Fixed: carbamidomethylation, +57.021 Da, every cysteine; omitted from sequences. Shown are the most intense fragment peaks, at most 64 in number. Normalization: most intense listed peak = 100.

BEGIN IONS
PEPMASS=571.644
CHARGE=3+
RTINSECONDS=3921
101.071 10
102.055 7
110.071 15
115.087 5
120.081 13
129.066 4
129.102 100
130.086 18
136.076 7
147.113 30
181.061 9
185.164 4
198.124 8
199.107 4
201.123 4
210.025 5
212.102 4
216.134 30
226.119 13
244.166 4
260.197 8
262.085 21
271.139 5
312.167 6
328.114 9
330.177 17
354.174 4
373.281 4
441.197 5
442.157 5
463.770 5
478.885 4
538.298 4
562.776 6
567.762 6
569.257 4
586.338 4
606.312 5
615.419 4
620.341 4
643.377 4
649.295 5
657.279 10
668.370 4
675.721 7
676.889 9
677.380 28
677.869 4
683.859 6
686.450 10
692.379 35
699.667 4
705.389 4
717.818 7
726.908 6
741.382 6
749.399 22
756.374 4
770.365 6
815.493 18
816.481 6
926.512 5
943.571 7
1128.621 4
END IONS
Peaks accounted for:
| m/z | ion |
|---|---|
| 129.102 | y_1-H2O |
| 692.379 | y_12^2 |
| 216.134 | b_2 |
| 147.113 | y_1 |
| 749.399 | y_13^2 |
| 815.493 | y_7 |
| 130.086 | y_1-NH3 |
| 330.177 | b_3 |
| 657.279 | b_6 |
| 101.071 | immonium Q |
| 686.450 | y_6 |
| 328.114 | int. PDD |
| 198.124 | b_2-H2O |
| 260.197 | y_2 |
| 102.055 | immonium E |
| 683.859 | y_12-NH3^2 |
| 770.365 | b_7 |
| 312.167 | b_3-H2O |
| 442.157 | int. NPDD |
| 463.770 | y_8-NH3^2 |
| 441.197 | int. PDDL |
| 615.419 | y_5 |
| 212.102 | int. NP |
| 373.281 | y_3 |
| 586.338 | y_10^2 |
| 569.257 | int. PDDLQ |
| 199.107 | b_2-NH3 |
Top candidate: SKNPDDLQEANKLIK, probability 99%
Modifications: none
Theoretical neutral mass: 1711.9105 Da
Share of listed intensity explained: 60%
Cleavages seen: 11 of 14
Protein: ADP-ribosylation factor-binding protein GGA3 (GGA3, Q9NZ52)
Location: 184-198
Neutral mass: 1711.910 Da
Order taken from the database: S1-K2, P4-D5, N11-K12

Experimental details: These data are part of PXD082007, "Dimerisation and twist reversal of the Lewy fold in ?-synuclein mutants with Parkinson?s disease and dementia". Organism(s): Homo sapiens. Conditions of this sample: material: brain; extract: sarkosyl-insoluble fraction; clinical group: Parkinson's disease; method: label-free LC-MS/MS, Q Exactive Plus. Digestion was done with trypsin. Fragmentation: HCD.